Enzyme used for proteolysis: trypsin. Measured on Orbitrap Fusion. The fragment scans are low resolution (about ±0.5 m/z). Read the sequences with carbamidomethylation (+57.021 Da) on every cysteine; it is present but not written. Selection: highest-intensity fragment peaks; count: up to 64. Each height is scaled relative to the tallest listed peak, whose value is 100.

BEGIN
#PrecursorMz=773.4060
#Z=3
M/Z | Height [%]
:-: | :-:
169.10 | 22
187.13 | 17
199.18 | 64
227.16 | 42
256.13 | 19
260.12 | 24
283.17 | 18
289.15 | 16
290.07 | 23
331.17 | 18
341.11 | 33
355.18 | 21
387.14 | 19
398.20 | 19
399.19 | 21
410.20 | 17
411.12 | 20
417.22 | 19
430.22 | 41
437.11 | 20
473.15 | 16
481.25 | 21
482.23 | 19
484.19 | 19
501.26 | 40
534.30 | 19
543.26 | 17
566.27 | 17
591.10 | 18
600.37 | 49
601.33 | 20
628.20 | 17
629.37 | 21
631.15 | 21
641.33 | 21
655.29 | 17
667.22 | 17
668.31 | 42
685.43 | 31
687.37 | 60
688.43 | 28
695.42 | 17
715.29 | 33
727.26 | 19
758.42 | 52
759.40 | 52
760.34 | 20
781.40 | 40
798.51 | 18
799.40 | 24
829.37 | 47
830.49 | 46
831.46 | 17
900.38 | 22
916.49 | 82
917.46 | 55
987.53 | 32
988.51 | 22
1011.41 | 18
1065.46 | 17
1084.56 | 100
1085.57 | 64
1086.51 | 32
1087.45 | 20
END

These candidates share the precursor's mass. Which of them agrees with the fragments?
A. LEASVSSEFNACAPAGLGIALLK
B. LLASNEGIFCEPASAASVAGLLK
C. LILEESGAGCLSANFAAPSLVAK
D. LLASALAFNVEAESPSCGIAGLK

B, peptide LLASNEGIFCEPASAASVAGLLK. The b and y ion matches total 5 for A, 17 for B, 3 for C and 4 for D.

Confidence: 99%
What each peak is: y12 at 1084.56 | y10 at 916.49 | a2 at 199.18 | y12 isotope at 1085.57 | y7 at 687.37 | y10 isotope at 917.46 | y8 at 758.42 | y6 at 600.37 | y9 at 829.37 | b7-NH3 at 668.31 | b2 at 227.16 | y4 at 430.22 | y5 at 501.26 | y11 at 987.53 | b7 at 685.43 | y7 isotope at 688.43 | y2 at 260.12 | y11 isotope at 988.51 | b18-H2O++ at 900.38 | y3-H2O at 355.18 | b5-H2O at 481.25 | y6 isotope at 601.33 | y20++ at 1011.41 | b8 at 798.51 | b6 at 628.20 | b7-H2O at 667.22 | y12++ at 543.26 | y3++ at 187.13